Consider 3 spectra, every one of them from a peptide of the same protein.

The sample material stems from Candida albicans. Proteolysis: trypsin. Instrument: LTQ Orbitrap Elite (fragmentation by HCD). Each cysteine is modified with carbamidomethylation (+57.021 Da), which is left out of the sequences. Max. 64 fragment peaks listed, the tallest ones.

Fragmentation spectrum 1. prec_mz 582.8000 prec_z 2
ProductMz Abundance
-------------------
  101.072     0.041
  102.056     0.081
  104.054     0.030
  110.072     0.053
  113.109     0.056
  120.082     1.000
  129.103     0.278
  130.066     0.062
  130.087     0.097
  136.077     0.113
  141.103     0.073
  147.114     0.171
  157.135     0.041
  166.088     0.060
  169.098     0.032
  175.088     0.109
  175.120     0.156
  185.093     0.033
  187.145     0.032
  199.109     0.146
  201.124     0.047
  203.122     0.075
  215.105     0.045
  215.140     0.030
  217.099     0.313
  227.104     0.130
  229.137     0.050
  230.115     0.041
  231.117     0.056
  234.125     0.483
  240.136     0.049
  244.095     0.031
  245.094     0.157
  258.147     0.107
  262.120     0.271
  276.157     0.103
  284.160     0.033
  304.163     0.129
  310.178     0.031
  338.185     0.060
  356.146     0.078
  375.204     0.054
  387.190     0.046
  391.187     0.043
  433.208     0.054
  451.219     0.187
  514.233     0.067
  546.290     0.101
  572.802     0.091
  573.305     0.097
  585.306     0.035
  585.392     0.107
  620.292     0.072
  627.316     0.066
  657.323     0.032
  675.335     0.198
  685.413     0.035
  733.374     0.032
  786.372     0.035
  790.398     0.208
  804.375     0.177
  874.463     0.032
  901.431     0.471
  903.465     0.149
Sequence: NFIGLTQDEK
Estimated confidence: confident
Interpreted peaks:
m/z 147.114: y1
m/z 276.157: y2
m/z 391.187: y3
m/z 620.292: y5
m/z 733.374: y6
m/z 790.398: y7
m/z 262.120: b2
m/z 375.204: b3
m/z 129.103: y1-H2O
m/z 130.087: y1-NH3
m/z 258.147: y2-H2O
m/z 387.190: y7-NH3²⁺
m/z 245.094: b2-NH3
m/z 234.125: a2
m/z 187.145: internal-LT-CO
m/z 215.140: internal-LT
m/z 230.115: internal-TQ
m/z 244.095: internal-QD
m/z 101.072: immonium Q
m/z 102.056: immonium E
m/z 120.082: immonium F
Likely co-fragmented peptide: FNPEELEER/2 at m/z 581.77, with y1 175.120, y2 304.163, y3 433.208, y4 546.290, y5 675.335, y6 804.375, y7 901.431

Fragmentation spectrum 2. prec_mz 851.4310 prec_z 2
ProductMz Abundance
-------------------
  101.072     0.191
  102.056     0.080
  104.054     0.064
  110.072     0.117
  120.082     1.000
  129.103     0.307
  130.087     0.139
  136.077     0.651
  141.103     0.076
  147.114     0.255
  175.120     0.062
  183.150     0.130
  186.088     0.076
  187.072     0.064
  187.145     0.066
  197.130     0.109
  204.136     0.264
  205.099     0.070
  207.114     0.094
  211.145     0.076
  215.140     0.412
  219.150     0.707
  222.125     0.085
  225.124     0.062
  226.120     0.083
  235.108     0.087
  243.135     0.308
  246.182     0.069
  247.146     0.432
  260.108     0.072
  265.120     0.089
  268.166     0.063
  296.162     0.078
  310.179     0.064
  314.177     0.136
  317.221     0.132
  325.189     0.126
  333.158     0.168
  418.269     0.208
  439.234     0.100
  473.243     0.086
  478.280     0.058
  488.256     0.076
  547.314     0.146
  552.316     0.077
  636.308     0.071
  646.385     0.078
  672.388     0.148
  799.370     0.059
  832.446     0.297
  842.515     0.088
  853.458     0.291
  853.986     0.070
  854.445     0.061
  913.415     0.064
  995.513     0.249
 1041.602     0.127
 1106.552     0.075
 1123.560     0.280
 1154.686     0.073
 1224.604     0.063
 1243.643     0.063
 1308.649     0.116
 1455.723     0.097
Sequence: FVFGQQYGEVETLGK
Estimated confidence: confident
Interpreted peaks:
m/z 147.114: y1
m/z 204.136: y2
m/z 317.221: y3
m/z 418.269: y4
m/z 547.314: y5
m/z 646.385: y6
m/z 832.446: y8
m/z 995.513: y9
m/z 1123.560: y10
m/z 1308.649: y12
m/z 1455.723: y13
m/z 247.146: b2
m/z 129.103: y1-H2O
m/z 130.087: y1-NH3
m/z 1106.552: y10-NH3
m/z 219.150: a2
m/z 186.088: internal-GQ
m/z 187.072: internal-GE
m/z 187.145: internal-TL-CO
m/z 197.130: internal-TL-H2O
m/z 205.099: internal-FG
m/z 215.140: internal-TL
m/z 333.158: internal-FGQ
m/z 101.072: immonium Q
m/z 102.056: immonium E
m/z 120.082: immonium F
m/z 136.077: immonium Y
Likely co-fragmented peptide: ELAYTPINYYYYK/2 at m/z 850.92, with b2 243.135, y2 310.179, y3 473.243, y4 636.308, y5 799.370, y6 913.415, y9 1224.604

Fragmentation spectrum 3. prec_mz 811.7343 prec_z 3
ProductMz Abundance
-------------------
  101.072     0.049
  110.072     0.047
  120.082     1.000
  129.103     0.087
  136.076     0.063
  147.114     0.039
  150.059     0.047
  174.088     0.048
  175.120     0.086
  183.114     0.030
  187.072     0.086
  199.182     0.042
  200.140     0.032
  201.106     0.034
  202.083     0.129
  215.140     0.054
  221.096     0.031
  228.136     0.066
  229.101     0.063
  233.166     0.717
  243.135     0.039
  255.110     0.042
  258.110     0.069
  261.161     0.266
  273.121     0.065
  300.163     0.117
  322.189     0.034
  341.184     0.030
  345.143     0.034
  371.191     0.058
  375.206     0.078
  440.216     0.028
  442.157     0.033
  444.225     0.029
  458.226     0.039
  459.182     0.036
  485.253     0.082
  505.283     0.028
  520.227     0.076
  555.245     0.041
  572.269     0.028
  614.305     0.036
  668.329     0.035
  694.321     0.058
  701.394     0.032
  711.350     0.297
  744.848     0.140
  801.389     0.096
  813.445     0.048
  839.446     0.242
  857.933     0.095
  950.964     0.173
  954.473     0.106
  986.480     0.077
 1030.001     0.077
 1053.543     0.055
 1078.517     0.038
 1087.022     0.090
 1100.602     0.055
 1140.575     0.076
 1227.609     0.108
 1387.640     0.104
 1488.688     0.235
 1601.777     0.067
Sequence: FLNSAGELITCSSVDKPEYFR
Estimated confidence: confident
Interpreted peaks:
m/z 175.120: y1
m/z 322.189: y2
m/z 485.253: y3
m/z 711.350: y5
m/z 839.446: y6
m/z 954.473: y7
m/z 1053.543: y8
m/z 1140.575: y9
m/z 1227.609: y10
m/z 1387.640: y11
m/z 694.321: y11²⁺
m/z 1488.688: y12
m/z 744.848: y12²⁺
m/z 1601.777: y13
m/z 801.389: y13²⁺
m/z 857.933: y14²⁺
m/z 950.964: y16²⁺
m/z 986.480: y17²⁺
m/z 1030.001: y18²⁺
m/z 1087.022: y19²⁺
m/z 261.161: b2
m/z 375.206: b3
m/z 1078.517: y19-NH3²⁺
m/z 444.225: b4-H2O
m/z 233.166: a2
m/z 174.088: internal-NS-CO
m/z 187.072: internal-GE
m/z 200.140: internal-LN-CO
m/z 202.083: internal-NS
m/z 215.140: internal-IT
m/z 228.136: internal-LN
m/z 243.135: internal-EL
m/z 255.110: internal-NSA-H2O
m/z 258.110: internal-AGE
m/z 273.121: internal-NSA
m/z 341.184: internal-DKP
m/z 345.143: internal-SAGE
m/z 120.082: immonium F
m/z 136.076: immonium Y

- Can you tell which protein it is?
  D-arabinono-1,4-lactone oxidase (ALO1, O93852).

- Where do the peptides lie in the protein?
  FLNSAGELITCSSVDKPEYFR (167-187), FVFGQQYGEVETLGK (299-313), NFIGLTQDEK (481-490).

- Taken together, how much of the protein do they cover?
  Covered residues: 46/557 (8%).